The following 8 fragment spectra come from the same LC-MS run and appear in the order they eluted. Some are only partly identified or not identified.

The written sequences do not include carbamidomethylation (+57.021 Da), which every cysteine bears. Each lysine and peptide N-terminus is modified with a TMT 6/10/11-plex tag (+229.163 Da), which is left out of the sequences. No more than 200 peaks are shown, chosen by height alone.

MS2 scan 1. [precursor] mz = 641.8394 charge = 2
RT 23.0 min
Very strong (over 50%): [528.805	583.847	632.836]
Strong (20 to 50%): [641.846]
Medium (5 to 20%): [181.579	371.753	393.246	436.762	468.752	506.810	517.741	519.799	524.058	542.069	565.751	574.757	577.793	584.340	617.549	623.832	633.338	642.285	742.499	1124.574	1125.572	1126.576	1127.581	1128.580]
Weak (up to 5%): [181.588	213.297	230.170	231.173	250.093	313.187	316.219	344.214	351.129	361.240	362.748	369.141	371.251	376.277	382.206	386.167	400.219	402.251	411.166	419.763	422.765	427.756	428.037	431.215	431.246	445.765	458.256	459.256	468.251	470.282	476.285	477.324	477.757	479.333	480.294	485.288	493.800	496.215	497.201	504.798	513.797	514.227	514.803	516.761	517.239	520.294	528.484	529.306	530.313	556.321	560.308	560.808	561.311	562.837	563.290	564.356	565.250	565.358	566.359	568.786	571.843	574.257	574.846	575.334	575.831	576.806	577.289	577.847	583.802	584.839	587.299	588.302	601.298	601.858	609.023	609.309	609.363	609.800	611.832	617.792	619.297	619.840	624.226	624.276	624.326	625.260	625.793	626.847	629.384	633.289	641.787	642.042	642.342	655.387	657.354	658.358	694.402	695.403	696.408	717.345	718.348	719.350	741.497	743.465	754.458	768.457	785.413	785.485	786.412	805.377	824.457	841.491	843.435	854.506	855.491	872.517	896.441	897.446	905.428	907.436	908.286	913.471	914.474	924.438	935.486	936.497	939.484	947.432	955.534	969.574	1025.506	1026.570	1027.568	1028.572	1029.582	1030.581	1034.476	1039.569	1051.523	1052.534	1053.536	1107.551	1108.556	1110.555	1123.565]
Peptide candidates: no reliable match

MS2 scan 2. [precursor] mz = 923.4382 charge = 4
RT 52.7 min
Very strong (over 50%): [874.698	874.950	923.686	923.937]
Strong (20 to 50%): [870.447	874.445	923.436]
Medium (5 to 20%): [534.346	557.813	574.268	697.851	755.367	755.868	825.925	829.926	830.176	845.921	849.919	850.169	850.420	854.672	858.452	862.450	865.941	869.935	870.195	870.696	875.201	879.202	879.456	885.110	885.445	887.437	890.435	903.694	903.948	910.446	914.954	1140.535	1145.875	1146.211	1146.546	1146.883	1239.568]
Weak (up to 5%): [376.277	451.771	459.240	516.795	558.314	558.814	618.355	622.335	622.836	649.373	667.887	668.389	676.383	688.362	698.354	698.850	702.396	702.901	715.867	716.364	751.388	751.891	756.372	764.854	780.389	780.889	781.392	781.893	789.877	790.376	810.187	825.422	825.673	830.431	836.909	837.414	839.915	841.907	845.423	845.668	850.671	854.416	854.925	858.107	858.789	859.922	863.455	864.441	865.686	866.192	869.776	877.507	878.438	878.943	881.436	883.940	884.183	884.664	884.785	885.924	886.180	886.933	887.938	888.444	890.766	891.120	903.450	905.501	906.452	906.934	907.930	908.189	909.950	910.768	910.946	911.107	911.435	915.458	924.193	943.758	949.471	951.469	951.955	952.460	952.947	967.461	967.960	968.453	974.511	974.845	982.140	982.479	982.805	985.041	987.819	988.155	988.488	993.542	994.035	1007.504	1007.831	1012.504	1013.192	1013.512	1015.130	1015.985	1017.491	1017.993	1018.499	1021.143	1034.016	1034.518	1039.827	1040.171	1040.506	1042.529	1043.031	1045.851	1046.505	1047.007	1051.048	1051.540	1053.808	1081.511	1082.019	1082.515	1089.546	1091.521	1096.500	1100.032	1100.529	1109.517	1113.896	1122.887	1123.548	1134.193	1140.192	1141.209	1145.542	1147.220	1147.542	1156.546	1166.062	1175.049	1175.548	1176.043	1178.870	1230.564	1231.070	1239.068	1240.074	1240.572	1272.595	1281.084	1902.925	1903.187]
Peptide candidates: no peptide assigned

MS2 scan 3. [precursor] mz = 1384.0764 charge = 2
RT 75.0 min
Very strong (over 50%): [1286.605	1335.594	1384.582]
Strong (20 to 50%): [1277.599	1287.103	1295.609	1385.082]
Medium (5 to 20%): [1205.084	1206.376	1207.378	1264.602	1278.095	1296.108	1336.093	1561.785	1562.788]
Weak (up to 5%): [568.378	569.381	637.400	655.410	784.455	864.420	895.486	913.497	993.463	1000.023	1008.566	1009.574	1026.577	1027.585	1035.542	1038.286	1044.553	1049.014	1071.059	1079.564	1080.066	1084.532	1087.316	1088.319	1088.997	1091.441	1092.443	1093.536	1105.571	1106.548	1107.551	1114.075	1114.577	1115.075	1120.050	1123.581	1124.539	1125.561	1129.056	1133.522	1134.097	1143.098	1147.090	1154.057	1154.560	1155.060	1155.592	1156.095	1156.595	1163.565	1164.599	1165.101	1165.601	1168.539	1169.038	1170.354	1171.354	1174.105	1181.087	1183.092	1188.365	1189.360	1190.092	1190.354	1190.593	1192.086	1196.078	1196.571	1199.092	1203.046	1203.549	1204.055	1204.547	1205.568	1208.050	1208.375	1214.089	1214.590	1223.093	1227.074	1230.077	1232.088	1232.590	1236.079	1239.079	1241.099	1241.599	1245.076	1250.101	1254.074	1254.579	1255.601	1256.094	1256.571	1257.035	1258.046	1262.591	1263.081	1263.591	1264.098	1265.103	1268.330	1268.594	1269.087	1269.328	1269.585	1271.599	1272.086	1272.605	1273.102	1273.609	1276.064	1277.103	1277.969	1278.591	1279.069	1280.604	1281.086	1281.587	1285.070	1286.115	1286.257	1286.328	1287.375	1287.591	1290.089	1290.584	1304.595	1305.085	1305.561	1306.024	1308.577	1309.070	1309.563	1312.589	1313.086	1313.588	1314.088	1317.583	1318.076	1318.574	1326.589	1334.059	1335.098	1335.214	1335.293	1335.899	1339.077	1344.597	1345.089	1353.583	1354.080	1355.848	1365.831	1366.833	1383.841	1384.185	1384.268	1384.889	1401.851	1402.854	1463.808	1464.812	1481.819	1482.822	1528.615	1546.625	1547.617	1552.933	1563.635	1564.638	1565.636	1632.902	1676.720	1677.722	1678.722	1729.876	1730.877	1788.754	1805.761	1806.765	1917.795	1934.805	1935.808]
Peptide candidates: none found

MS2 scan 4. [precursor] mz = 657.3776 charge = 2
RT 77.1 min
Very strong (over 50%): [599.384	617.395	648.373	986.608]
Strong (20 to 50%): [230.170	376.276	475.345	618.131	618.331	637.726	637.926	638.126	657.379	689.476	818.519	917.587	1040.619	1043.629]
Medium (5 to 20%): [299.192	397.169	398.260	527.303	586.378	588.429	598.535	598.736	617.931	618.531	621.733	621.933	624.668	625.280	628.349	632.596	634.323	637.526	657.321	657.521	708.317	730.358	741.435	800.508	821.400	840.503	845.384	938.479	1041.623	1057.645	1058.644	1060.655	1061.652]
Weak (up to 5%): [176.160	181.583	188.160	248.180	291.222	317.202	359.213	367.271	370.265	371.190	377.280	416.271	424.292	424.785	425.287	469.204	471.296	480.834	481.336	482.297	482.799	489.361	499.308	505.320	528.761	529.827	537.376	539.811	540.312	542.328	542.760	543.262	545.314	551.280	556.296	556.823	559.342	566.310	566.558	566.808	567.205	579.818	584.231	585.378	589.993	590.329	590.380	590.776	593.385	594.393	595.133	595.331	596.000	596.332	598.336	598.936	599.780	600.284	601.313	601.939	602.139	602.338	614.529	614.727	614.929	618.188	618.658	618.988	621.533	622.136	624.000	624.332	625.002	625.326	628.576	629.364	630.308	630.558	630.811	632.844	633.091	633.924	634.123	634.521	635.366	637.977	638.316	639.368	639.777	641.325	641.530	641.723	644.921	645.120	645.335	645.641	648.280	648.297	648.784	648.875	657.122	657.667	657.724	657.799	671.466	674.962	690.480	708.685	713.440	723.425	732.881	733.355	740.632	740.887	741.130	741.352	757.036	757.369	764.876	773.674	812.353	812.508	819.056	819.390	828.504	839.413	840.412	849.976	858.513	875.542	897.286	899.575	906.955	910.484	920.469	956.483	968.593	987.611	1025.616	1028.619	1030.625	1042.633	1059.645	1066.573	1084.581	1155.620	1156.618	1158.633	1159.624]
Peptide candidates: {"S[Phospho]VETLVK": "98%"}
Peak annotations: 648.37 = prec-H2O^2 | 376.28 = y1 | 689.48 = y4 | 917.59 = y6 | 657.38 = prec^2 | 475.35 = y2 | 818.52 = y5 | 230.17 = tag ion | 840.50 = b6-H3PO4 | 938.48 = b6 | 527.30 = b3-H3PO4 | 588.43 = y3 | 398.26 = b2-H3PO4 | 741.44 = b5-H3PO4 | 625.28 = b3 | 397.17 = b1 | 821.40 = b5-H2O | 800.51 = y5-H2O | 708.32 = b4-H2O | 628.35 = b4-H3PO4 | 671.47 = y4-H2O | 920.47 = b6-H2O | 899.58 = y6-H2O | 839.41 = b5 | 910.48 = a6 | 648.88 = prec-H2O^2+i | 377.28 = y1+i | 690.48 = y4+i | 840.41 = b5+i

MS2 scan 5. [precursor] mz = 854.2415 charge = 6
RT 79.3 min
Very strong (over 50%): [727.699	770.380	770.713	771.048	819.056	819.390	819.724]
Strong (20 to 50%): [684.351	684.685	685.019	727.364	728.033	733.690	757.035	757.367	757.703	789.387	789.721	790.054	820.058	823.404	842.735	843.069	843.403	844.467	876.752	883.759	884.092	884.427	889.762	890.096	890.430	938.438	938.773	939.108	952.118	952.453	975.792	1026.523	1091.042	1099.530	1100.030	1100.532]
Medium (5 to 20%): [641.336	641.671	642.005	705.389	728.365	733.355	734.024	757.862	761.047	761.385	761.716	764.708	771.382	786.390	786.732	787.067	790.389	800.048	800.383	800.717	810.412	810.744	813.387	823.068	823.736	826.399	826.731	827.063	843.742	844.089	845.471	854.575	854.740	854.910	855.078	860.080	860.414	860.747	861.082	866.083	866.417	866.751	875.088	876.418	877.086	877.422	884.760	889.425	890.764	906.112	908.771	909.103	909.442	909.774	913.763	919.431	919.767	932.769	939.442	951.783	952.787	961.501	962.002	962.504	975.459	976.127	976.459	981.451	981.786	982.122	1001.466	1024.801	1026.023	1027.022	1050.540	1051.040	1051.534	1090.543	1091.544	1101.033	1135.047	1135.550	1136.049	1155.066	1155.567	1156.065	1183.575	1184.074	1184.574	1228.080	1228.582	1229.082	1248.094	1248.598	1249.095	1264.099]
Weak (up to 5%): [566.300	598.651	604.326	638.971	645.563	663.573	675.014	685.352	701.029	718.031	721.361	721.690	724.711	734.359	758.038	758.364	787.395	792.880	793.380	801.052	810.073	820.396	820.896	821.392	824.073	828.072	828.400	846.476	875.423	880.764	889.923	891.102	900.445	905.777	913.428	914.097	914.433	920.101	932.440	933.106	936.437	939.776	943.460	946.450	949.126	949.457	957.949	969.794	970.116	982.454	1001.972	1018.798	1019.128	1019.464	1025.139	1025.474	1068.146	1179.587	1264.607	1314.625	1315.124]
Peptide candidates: unknown

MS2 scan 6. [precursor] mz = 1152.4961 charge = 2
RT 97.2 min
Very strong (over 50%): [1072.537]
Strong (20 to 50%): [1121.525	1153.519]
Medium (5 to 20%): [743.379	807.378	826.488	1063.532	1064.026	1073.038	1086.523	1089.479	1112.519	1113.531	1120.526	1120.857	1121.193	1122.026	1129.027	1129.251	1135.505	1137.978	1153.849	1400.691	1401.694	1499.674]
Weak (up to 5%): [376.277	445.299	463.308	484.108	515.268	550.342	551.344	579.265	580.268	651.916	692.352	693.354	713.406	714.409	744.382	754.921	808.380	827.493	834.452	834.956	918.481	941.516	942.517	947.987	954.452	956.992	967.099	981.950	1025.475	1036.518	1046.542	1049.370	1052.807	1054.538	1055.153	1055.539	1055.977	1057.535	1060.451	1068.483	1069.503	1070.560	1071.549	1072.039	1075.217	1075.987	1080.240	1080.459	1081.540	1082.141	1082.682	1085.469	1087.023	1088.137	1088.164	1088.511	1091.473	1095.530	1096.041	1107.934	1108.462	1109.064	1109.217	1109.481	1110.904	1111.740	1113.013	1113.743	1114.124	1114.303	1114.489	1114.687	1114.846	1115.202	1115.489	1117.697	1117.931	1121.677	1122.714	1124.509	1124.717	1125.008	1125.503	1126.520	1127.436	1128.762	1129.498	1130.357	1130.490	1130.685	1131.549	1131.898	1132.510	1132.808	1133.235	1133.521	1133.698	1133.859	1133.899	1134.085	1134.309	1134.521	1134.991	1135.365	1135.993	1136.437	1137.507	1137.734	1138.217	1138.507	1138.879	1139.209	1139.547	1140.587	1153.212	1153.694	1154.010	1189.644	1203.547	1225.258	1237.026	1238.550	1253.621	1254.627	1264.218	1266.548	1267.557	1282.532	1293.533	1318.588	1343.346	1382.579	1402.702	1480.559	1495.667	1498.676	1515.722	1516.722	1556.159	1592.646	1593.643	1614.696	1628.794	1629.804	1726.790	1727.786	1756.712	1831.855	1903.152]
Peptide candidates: unassigned

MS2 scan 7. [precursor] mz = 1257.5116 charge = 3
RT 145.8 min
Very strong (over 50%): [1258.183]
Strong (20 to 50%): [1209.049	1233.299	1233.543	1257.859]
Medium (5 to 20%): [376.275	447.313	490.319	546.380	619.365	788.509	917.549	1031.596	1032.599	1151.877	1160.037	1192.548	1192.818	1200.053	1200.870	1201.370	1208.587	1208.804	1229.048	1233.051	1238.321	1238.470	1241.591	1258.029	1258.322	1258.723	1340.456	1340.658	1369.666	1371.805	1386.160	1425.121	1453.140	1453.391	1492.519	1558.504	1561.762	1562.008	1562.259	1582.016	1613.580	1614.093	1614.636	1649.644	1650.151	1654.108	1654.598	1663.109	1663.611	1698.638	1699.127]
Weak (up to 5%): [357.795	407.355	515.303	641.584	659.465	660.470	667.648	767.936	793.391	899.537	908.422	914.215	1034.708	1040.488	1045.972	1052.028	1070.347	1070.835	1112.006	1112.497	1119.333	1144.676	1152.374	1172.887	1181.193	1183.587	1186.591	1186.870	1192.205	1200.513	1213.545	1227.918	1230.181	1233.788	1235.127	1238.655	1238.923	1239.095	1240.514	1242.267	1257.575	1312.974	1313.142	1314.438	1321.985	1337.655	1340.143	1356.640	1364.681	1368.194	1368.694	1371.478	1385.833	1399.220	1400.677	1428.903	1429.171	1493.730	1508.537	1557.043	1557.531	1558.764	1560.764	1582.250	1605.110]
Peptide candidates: not identified

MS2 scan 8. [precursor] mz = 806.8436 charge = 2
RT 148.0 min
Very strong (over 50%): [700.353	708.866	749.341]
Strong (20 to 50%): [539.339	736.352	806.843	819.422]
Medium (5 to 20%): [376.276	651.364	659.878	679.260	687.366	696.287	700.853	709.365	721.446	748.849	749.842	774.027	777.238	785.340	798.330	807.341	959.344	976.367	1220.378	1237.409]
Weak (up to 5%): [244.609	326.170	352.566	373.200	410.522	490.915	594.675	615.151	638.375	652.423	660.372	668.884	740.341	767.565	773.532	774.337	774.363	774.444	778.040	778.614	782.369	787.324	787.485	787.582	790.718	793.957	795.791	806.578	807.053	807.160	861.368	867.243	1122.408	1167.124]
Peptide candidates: no peptide assigned

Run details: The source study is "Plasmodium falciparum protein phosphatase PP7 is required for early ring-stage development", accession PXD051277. Biological source: Plasmodium falciparum 3D7. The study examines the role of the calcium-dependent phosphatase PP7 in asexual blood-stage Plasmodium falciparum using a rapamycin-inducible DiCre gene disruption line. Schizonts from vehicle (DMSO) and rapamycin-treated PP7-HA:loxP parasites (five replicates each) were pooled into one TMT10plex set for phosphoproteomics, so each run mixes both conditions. Proteins were proteolysed with trypsin. Spectra were recorded on Orbitrap Eclipse using CID fragmentation.